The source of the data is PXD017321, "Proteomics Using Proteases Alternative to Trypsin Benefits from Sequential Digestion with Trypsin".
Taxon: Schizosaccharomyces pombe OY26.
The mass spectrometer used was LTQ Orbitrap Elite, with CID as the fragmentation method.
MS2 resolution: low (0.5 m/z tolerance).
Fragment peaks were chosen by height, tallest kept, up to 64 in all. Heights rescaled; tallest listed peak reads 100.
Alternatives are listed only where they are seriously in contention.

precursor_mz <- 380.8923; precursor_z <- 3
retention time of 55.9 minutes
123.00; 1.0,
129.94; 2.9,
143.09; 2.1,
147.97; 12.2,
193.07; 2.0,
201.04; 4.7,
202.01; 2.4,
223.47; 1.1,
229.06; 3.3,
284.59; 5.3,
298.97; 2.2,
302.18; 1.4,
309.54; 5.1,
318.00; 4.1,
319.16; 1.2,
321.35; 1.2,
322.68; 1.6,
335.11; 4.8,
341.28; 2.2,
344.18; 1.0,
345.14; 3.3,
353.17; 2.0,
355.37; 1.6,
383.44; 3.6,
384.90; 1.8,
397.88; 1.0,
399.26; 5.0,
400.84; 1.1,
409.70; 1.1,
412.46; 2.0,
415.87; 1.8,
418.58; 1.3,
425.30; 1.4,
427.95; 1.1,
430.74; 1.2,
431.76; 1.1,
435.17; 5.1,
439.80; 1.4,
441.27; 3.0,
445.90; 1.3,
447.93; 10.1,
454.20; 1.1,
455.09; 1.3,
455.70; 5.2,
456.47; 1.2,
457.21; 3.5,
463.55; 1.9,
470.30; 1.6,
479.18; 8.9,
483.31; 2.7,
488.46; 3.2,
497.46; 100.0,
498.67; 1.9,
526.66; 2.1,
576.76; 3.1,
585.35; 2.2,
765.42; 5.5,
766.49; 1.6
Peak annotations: y1 (147.97); y4 (457.21); y6 (585.35); b8²⁺ (399.26); b10²⁺ (497.46); y1-H2O (129.94); a2 (201.04); b9²⁺ or y9-H2O²⁺ (447.93)
Proposed peptide: DIKAKGALPVE (prob. 99%)
Elemental formula: C51H89N13O16
Calculated mass: 1139.6550 Da
Intensity explained: 54%
Cleavages seen: 4 of 10
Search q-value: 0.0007
Protein match: NURS complex subunit pir2 (pir2, O94326)
Location: 445-455
Taxon: Schizosaccharomyces pombe
Measured neutral mass: 1139.655 Da
Order not fixed by the main ion series: D1-K5, G6-A7, P9-V10